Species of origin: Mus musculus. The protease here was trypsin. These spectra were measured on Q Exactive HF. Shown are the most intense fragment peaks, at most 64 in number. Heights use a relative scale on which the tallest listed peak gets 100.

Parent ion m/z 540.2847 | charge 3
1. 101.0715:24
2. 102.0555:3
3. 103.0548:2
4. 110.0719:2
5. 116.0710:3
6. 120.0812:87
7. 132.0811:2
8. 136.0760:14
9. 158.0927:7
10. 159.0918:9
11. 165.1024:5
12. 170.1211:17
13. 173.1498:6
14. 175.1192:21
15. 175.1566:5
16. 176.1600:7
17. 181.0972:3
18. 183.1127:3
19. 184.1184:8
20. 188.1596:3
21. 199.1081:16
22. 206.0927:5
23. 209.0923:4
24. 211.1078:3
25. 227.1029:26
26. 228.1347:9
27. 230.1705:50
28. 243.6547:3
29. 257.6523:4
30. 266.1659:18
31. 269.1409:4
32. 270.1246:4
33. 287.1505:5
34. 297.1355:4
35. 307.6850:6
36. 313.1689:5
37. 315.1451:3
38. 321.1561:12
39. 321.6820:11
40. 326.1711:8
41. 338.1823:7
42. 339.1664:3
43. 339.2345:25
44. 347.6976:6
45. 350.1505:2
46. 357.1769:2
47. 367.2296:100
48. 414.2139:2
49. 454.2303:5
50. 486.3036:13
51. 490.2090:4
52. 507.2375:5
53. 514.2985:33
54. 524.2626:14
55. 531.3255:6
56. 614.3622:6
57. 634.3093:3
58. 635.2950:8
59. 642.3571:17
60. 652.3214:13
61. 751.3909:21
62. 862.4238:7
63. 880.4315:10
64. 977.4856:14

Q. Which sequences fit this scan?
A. (tmt)-HFQPEVQWYR (99%)

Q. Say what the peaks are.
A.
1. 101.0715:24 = immonium Q
2. 102.0555:3 = immonium E
3. 103.0548:2 = unassigned
4. 110.0719:2 = immonium H
5. 116.0710:3 = unassigned
6. 120.0812:87 = immonium F
7. 132.0811:2 = unassigned
8. 136.0760:14 = immonium Y
9. 158.0927:7 = y1-NH3
10. 159.0918:9 = immonium W
11. 165.1024:5 = unassigned
12. 170.1211:17 = unassigned
13. 173.1498:6 = unassigned
14. 175.1192:21 = y1
15. 175.1566:5 = unassigned
16. 176.1600:7 = unassigned
17. 181.0972:3 = unassigned
18. 183.1127:3 = unassigned
19. 184.1184:8 = b1++
20. 188.1596:3 = unassigned
21. 199.1081:16 = int PE-CO
22. 206.0927:5 = unassigned
23. 209.0923:4 = int PE-H2O
24. 211.1078:3 = unassigned
25. 227.1029:26 = int PE
26. 228.1347:9 = int VQ
27. 230.1705:50 = tag ion
28. 243.6547:3 = unassigned
29. 257.6523:4 = b2++
30. 266.1659:18 = unassigned
31. 269.1409:4 = unassigned
32. 270.1246:4 = unassigned
33. 287.1505:5 = int QW-CO
34. 297.1355:4 = unassigned
35. 307.6850:6 = unassigned
36. 313.1689:5 = b3-NH3++
37. 315.1451:3 = int QW
38. 321.1561:12 = y2-NH3
39. 321.6820:11 = b3++
40. 326.1711:8 = int PEV
41. 338.1823:7 = y2
42. 339.1664:3 = int EVQ-H2O
43. 339.2345:25 = a1
44. 347.6976:6 = unassigned
45. 350.1505:2 = int WY
46. 357.1769:2 = int EVQ
47. 367.2296:100 = b1
48. 414.2139:2 = int VQW
49. 454.2303:5 = int QPEV
50. 486.3036:13 = a2
51. 490.2090:4 = unassigned
52. 507.2375:5 = y3-NH3
53. 514.2985:33 = b2
54. 524.2626:14 = y3
55. 531.3255:6 = unassigned
56. 614.3622:6 = a3
57. 634.3093:3 = y4-H2O
58. 635.2950:8 = y4-NH3
59. 642.3571:17 = b3
60. 652.3214:13 = y4
61. 751.3909:21 = y5
62. 862.4238:7 = y6-H2O
63. 880.4315:10 = y6
64. 977.4856:14 = y7

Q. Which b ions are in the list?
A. b1, b2 and b3.

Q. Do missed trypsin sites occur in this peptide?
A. Missed cleavages: none.